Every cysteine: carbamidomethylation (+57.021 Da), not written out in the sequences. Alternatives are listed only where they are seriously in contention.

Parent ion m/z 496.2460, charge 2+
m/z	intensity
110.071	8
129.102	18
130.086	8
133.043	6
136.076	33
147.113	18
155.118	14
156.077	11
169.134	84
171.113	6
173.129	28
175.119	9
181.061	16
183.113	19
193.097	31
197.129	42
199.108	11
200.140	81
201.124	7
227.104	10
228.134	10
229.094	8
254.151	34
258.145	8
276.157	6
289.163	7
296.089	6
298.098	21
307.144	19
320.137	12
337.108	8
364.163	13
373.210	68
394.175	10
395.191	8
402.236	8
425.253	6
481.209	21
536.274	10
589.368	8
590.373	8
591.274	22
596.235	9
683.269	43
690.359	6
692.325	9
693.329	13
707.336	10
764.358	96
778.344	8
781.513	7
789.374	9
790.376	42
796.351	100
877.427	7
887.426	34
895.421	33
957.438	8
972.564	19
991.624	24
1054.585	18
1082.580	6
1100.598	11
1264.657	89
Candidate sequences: {"NLGGNYPEK": "very strong"}
Elemental formula: C43H66N12O15
Theoretical neutral mass: 990.4771 Da
Explained intensity: 27%
Cleavages seen: 6 of 8
Taxon: Mus musculus
Annotated peaks:
110.071	8	?
129.102	18	y(1)-H2O
130.086	8	y(1)-NH3
133.043	6	?
136.076	33	Imm-Y
147.113	18	y(1)
155.118	14	?
156.077	11	?
169.134	84	?
171.113	6	?
173.129	28	?
175.119	9	?
181.061	16	?
183.113	19	?
193.097	31	?
197.129	42	?
199.108	11	?
200.140	81	a(2)
201.124	7	?
227.104	10	?
228.134	10	b(2)
229.094	8	internal GGN
254.151	34	?
258.145	8	y(2)-H2O
276.157	6	y(2)
289.163	7	?
296.089	6	?
298.098	21	?
307.144	19	?
320.137	12	?
337.108	8	?
364.163	13	?
373.210	68	y(3)
394.175	10	?
395.191	8	?
402.236	8	?
425.253	6	?
481.209	21	?
536.274	10	y(4)
589.368	8	?
590.373	8	?
591.274	22	?
596.235	9	?
683.269	43	?
690.359	6	?
692.325	9	?
693.329	13	?
707.336	10	y(6)
764.358	96	y(7)
778.344	8	?
781.513	7	?
789.374	9	?
790.376	42	?
796.351	100	?
877.427	7	?
887.426	34	?
895.421	33	?
957.438	8	?
972.564	19	?
991.624	24	?
1054.585	18	?
1082.580	6	?
1100.598	11	?
1264.657	89	?

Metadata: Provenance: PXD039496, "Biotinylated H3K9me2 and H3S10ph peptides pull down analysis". Sample from Mus musculus. Recorded for this sample: strain: EGFP-SSC cell line; material: spermatogonial stem cell lysate; treatment: H3S10ph peptide bait; time: 48 h differentiation co-culture; extract: biotin-streptavidin peptide pull-down, on-bead digest. The digesting enzyme was trypsin. Instrument for these spectra: Orbitrap Fusion Lumos. The software merged each recognised isotope cluster into one peak at charge 1.